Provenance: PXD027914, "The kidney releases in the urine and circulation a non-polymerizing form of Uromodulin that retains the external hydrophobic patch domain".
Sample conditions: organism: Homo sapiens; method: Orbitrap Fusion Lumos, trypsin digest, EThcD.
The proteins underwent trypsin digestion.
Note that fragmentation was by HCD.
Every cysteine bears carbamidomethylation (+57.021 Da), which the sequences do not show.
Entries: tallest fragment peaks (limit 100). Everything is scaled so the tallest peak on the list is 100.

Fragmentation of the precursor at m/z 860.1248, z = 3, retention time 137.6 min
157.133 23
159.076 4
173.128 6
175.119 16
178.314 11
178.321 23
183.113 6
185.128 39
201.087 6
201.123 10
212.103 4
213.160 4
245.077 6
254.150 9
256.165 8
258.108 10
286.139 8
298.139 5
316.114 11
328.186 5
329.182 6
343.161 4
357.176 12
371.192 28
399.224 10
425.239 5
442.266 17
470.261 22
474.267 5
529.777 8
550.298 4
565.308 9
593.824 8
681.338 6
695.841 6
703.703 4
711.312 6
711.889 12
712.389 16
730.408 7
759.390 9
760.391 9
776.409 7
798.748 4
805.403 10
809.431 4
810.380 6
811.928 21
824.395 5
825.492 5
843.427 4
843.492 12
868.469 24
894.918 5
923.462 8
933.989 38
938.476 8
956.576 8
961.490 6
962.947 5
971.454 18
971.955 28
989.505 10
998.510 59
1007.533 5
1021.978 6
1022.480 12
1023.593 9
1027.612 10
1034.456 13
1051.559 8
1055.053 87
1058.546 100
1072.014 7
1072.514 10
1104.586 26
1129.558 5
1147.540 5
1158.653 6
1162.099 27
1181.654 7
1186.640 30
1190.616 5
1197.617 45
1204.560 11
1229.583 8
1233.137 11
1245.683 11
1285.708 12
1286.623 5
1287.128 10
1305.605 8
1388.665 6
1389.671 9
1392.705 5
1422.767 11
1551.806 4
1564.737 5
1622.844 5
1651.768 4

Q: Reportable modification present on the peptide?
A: No.

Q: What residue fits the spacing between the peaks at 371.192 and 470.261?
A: The gap amounts to 99.069; the matching residue is valine (V) at residue mass 99.068.

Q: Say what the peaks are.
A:
* 175.12 = y1 +R
* 474.27 = y4 +ALD
* 805.40 = y7 +TTE
* 961.49 = y9 +GV
* 1058.55 = y10 +P
* 529.78 = y10 2+
* 1186.64 = y11 +K
* 593.82 = y11 2+
* 1285.71 = y12 +V
* 1422.77 = y13 +H
* 711.89 = y13 2+
* 1551.81 = y14 +E
* 776.41 = y14 2+
* 1622.84 = y15 +A
* 811.93 = y15 2+
* 868.47 = y16 2+ +I
* 933.99 = y17 2+ +M
* 998.51 = y18 2+ +E
* 1055.05 = y19 2+ +L
* 1104.59 = y20 2+ +V
* 1162.10 = y21 2+ +D
* 1197.62 = y22 2+ +A
* 798.75 = y22 3+
* 1233.14 = y23 2+ +A
* 185.13 = b2 +LA
* 256.17 = b3 +A
* 371.19 = b4 +D
* 470.26 = b5 +V
* 712.39 = b7 +LE
* 843.43 = b8 +M
* 1392.71 = b13
* 809.43 = b15 2+ +KP
* 989.51 = y18-H2O 2+
* 157.13 = a2
* 442.27 = a5
* 173.13 = internal-VT-CO
* 183.11 = internal-VT-H2O
* 201.09 = internal-AE
* 201.12 = internal-VT
* 213.16 = internal-VL
* 254.15 = internal-PGV
* 258.11 = internal-AAD
* 286.14 = internal-ADV
* 328.19 = internal-DVL
* 357.18 = internal-AADV
* 399.22 = internal-ADVL

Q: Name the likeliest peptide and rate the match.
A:
#1 LAADVLEMIAEHVKPGVTTEALDR (near certain, 99%)